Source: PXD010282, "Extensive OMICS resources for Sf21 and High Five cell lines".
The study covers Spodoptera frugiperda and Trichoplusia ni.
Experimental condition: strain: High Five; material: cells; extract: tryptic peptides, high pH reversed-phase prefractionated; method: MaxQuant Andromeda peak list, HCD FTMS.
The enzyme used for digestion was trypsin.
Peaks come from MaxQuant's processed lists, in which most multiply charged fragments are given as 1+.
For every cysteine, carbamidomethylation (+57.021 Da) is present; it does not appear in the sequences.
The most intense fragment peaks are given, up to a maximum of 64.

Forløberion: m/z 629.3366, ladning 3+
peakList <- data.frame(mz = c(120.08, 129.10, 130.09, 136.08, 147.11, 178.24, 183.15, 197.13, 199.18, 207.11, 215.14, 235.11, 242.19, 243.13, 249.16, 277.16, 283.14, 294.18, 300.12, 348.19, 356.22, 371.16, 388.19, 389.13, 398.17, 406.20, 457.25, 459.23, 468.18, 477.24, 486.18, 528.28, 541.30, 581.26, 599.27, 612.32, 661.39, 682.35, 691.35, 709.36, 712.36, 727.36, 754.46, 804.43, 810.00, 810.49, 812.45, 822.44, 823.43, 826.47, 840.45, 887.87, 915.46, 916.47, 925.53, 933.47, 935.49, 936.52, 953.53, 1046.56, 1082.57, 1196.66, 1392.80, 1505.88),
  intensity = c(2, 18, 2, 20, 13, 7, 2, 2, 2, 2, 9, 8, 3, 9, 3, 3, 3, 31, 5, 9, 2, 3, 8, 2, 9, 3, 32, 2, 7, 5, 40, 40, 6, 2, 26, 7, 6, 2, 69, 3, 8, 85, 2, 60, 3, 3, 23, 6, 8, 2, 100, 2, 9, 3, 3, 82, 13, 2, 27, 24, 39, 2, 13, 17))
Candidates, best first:
1. KLPSDADLLELYAYFK [99%]
Modifications: none
Precursor mass error: +0.3 ppm
Matched intensity: 88%
Source protein: Acyl-CoA-binding protein homolog (LOC113504646, A0A7E5WQ46)
Protein's organism: Trichoplusia ni
Order taken from the database: K1-L2, P3-D5, A6-D7
Peak assignments:
ion	m/z
b8	840.45
b7	727.36
y7	933.47
y5	691.35
y6	804.43
int. PSDAD	486.18
y4	528.28
b10	1082.57
y3	457.25
y2	294.18
b9	953.53
int. PSDADL	599.27
y8	1046.56
a8	812.45
immonium Y	136.08
y1-H2O	129.10
y1	147.11
int. YAY	398.17
int. LYA	348.19
int. LE-CO	215.14
y7-H2O	915.46
int. LE	243.13
b8-NH3	823.43
int. YA	235.11
int. ELY-H2O	388.19
b5	541.30
b8-H2O	822.44
int. PSD	300.12
int. ELYA	477.24
b2	242.19
int. ELY	406.20
y2-NH3	277.16
int. PSDA	371.16
b7-H2O	709.36
a9	925.53
int. YA-CO	207.11
y1-NH3	130.09
immonium F	120.08
int. LLE	356.22
int. SDAD	389.13